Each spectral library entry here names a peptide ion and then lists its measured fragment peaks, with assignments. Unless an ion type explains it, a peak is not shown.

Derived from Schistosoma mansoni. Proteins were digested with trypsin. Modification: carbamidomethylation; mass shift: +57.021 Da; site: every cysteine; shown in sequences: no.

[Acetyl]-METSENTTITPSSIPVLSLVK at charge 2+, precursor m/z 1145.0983
174.058 52 b1
185.092 52 internal-PS
197.129 55 internal-PV
216.098 68 internal-NT
303.102 250 b2
310.212 67 internal-IPV
386.141 78 b3-18
404.149 230 b3
446.299 164 y4
473.170 254 b4-18
510.330 121 internal-PVLSL
559.383 186 y5
602.214 312 b5-18
755.501 984 y7
835.315 135 b7
1139.700 999 y11
1240.748 925 y12
1353.834 405 y13
How sure: 0.99

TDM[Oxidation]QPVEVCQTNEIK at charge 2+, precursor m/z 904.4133
129.102 855 y1-18
130.087 347 y1-17
147.113 628 y1
199.071 158 b2-18
217.082 225 b2
300.119 155 b3-64
326.172 663 internal-PVE
364.116 743 b3
428.175 154 b4-64
492.177 261 b4
503.283 224 y4
604.329 463 y5
892.415 999 y7
991.486 348 y8
1120.531 607 y9
1316.655 922 y11
How sure: 0.99

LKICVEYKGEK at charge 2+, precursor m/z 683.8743
129.102 999 y1-18
130.086 39 y1-17
136.076 42 imm(Y)
147.113 47 y1
242.187 140 b2
333.177 32 y3
355.270 27 b3
389.150 43 internal-CVE
461.272 52 y4
502.233 30 internal-ICVE
624.335 46 y5
753.376 66 y6
852.447 165 y7
1012.474 258 y8
1125.557 331 y9
How sure: 0.99

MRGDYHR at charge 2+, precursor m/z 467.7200
104.053 375 imm(M)
110.072 499 imm(H)
112.087 117 imm(R-17)
157.109 66 y1-18
158.093 80 y1-17
175.119 812 y1
271.122 244 b2-17
288.149 97 b2
301.130 25 internal-YH
312.178 47 y2
443.170 33 b4-17
457.231 20 y3-18
458.215 42 y3-17
459.212 19 precursor-17^2
460.197 999 b4
475.241 631 y3
590.270 26 y4
623.262 368 b5
647.289 610 y5
732.323 320 a6
760.321 323 b6
786.364 113 y6-17
How sure: 0.99

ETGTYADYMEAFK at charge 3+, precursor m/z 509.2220
120.081 284 imm(F)
129.103 370 y1-18
131.082 80 internal-TG-28
136.076 999 imm(Y)
147.113 288 y1
159.077 67 internal-TG
173.093 29 internal-EA-28
187.072 107 internal-AD
201.087 80 internal-EA
207.113 25 internal-YA-28
213.087 27 b2-18
219.113 94 internal-AF
235.108 29 internal-YA
261.091 100 internal-ME
294.181 199 y2
332.127 145 internal-MEA
350.135 35 internal-YAD
365.218 169 y3
371.156 158 b4-18
476.251 120 y4-18
494.260 271 y4
534.221 72 b5-18
605.256 40 b6-18
625.302 371 y5
788.366 93 y6
903.391 119 y7
How sure: 0.99

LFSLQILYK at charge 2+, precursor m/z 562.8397
84.045 72 imm(Q-17)
84.081 112 imm(K-17)
86.097 999 imm(L/I)
101.071 82 imm(Q)
120.081 506 imm(F)
129.102 118 y1-18
130.086 61 y1-17
136.076 150 imm(Y)
147.113 103 y1
173.128 47 internal-SL-28
199.180 42 internal-IL-28
201.123 91 internal-SL
227.175 24 internal-IL
233.164 210 a2
242.149 65 internal-LQ
261.159 40 b2
310.176 74 y2
329.182 122 internal-SLQ
355.233 30 internal-LQI
423.260 57 y3
442.267 68 internal-SLQI
536.345 29 y4
864.521 64 y7
How sure: 0.99